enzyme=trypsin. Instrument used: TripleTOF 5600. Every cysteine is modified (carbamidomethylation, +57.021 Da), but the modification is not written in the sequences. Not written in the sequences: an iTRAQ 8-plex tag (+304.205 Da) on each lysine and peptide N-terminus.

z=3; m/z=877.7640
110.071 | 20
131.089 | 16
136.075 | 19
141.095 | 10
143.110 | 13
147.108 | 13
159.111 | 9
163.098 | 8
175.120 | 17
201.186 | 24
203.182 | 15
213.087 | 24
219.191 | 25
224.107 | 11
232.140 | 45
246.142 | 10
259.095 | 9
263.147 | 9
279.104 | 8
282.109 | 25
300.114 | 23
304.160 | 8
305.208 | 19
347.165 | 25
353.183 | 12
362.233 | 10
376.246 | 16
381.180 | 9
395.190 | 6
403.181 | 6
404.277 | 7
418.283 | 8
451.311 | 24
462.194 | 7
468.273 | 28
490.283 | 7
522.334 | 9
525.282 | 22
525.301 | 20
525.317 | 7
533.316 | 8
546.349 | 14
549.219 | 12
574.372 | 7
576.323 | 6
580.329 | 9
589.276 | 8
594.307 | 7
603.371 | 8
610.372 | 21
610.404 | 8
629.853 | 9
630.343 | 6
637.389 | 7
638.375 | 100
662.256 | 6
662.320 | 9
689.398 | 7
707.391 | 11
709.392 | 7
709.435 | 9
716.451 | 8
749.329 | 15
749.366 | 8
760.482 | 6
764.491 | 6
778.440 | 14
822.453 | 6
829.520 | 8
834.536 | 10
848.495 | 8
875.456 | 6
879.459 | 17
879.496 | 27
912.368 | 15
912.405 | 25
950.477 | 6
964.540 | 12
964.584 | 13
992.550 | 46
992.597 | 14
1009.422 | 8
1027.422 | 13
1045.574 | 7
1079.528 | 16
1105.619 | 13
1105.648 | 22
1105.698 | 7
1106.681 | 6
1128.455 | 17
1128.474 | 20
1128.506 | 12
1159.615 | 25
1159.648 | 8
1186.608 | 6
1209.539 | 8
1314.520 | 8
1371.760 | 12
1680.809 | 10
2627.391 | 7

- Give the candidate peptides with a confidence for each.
  1. YGLPSGLLPDSVTDYSLSDDGR (near certain)

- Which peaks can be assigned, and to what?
  imm. Y 136.075 | y1 175.120 | y2 232.140 | y3 347.165 | internal-DSVT 403.181 | y4 462.194 | b1 468.273 | b2 525.301 | y5 549.219 | a3 610.372 | b3 638.375 | y6 662.320 | y7 749.329 | b5 822.453 | b6 879.496 | y8 912.405 | b7 992.550 | y9-H2O 1009.422 | y9 1027.422 | b8 1105.648 | y10 1128.474 | y11-H2O 1209.539

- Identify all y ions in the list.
  y1, y2, y3, y4, y5, y6, y7, y8, y9 and y10.